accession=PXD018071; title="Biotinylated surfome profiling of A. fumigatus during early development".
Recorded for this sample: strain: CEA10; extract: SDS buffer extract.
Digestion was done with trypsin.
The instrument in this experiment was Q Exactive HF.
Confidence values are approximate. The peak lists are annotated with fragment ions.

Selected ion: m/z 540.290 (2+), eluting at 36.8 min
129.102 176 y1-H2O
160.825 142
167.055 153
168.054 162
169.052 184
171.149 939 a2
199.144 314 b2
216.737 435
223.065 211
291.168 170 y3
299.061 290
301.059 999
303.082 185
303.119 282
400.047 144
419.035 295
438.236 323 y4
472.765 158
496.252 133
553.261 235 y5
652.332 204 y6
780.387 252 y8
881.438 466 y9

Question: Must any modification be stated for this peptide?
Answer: Negative.

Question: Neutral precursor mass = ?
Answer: Using (m/z − 1.00728) × 2, the mass is 1078.565 Da.

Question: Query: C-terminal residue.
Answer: K = lysine.

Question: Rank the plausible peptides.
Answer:
- VVTGAVDFSGK, almost certain

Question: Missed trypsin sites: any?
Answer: Missed cleavages: none.